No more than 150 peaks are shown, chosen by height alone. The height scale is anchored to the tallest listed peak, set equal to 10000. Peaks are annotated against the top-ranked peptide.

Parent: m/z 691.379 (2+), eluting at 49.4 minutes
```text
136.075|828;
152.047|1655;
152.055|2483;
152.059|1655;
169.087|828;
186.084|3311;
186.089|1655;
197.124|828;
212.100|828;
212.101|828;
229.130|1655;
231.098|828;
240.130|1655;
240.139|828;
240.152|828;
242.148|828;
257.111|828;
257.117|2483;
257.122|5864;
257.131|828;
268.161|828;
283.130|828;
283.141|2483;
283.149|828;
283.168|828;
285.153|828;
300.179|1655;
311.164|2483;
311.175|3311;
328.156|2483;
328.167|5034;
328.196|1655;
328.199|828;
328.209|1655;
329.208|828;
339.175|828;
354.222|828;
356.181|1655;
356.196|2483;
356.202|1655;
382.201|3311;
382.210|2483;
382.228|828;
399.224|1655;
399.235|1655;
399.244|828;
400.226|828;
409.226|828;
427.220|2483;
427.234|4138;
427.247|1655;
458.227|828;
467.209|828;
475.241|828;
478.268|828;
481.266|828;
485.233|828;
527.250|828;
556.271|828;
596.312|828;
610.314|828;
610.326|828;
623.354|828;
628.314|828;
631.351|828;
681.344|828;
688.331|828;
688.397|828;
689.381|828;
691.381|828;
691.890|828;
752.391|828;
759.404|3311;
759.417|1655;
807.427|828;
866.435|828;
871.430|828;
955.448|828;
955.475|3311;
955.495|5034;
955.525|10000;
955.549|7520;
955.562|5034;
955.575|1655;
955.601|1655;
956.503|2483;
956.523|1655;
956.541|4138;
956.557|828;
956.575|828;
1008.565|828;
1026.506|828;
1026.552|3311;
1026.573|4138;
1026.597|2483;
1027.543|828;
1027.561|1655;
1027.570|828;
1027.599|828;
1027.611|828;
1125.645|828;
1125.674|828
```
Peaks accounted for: b3 at 186.089 | a4 at 229.130 | b4 at 257.122 | y4-18 at 328.199 | b5 at 356.196 | internal PVAGG at 382.210 | b6-18 at 409.226 | b6 at 427.234 | y5-17 at 458.227 | y11^2 at 478.268 | b8 at 623.354 | y7 at 631.351 | parent^2 at 691.381 | y9 at 759.404 | y11 at 955.525 | y12-18 at 1008.565 | y12 at 1026.552 | y13 at 1125.645
Best hit: GGAAVAPVAGGVEAAGK
Reliability: fair
Observed mass: 1380.743 Da

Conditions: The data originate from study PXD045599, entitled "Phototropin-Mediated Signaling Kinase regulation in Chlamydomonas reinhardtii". In terms of species, the sample is from Chlamydomonas reinhardtii. Phosphoproteomics of Chlamydomonas reinhardtii wild type and phototropin mutant cells to find kinases in the phototropin signaling pathway. Cells were dark acclimated and then exposed to blue light. The proteins underwent trypsin digestion. The mass spectrometer used for acquisition was TripleTOF 5600.